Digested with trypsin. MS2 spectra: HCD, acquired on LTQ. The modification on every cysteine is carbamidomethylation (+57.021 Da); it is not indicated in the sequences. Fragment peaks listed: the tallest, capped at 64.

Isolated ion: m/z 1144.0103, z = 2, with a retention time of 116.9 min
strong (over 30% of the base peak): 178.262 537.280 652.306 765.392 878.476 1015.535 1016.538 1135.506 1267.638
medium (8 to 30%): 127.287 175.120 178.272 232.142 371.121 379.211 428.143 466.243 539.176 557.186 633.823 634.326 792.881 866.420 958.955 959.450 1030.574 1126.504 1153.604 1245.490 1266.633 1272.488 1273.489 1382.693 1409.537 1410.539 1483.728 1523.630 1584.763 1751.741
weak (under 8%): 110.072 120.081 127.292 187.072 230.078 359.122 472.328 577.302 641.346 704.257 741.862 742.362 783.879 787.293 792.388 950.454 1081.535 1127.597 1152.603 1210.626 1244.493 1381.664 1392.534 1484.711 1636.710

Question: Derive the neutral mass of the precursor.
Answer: Evaluating 2 × (m/z − 1.00728) gives 2286.006 Da.

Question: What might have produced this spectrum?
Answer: (-17.03)-QSGDGEFTTDGGHHIIDASFGR
Confidence in the match: 99%

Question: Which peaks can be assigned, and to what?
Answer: y5 = 537.28; y7 = 765.39; y6 = 652.31; y9 = 1015.54; p-NH3++ = 1135.51; y12 iso1 = 1267.64; y8 = 878.48; y12 = 1266.63; b6 = 557.19; b5 = 428.14; y1 = 175.12; y12++ iso1 = 634.33; y4 = 466.24; y12++ = 633.82; b6-H2O = 539.18; y2 = 232.14; b14 = 1409.54; b13 = 1272.49; y18++ = 958.96; b4 = 371.12; y3 = 379.21; b8-H2O = 787.29; imm. H = 110.07; y14++ iso1 = 742.36; int(GE) = 187.07; y13 = 1381.66; y14++ = 741.86; int(GDG) = 230.08; a13 = 1244.49; y10 = 1152.60; y15-NH3++ = 783.88; y15++ = 792.39; int(GDGE) = 359.12; imm. F = 120.08; b7 = 704.26

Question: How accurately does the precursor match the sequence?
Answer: The calculated m/z is 1144.0042, so the error is +5.4 ppm.

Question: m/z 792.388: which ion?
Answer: The m/z 792.388 peak is y15++, meaning the last 15 residues (TTDGGHHIIDASFGR), charge 2+.

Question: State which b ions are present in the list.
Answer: b4, b5, b6, b7, b13 and b14.

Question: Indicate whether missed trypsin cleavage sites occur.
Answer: No missed sites.